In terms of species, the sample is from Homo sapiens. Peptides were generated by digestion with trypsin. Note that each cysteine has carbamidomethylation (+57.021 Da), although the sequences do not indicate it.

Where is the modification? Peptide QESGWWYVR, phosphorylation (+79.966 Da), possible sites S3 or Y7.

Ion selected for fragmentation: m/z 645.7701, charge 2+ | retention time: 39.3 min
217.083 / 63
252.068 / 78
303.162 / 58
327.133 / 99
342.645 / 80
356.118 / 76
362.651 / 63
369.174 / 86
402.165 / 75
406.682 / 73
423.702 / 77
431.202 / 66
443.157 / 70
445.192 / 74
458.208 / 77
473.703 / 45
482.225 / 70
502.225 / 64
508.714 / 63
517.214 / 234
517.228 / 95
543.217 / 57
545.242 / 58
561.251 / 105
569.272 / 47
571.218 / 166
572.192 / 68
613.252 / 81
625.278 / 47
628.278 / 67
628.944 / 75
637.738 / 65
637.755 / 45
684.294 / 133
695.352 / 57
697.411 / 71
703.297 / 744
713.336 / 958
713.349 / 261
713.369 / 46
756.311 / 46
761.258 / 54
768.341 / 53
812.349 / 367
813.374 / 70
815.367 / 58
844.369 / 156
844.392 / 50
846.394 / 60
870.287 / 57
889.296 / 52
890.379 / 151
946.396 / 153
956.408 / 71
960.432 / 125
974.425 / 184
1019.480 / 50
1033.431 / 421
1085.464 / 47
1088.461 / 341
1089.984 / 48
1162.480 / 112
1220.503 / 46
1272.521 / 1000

Modified at Y7: QESGWWY[Phospho]VR. The assignment to Y7 agrees with b4 at 402.165, y4 at 703.297 and y6 at 946.396, while the assignment to S3 does not.

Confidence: secure
Peak labels:
ion	m/z
y4	703.297
y7	1033.431
y3	517.214
b5-17	571.218
y6	946.396
y8	1162.480
b3-18	327.133
b4	402.165
y5^2	445.192
b6-18	756.311
y6^2	473.703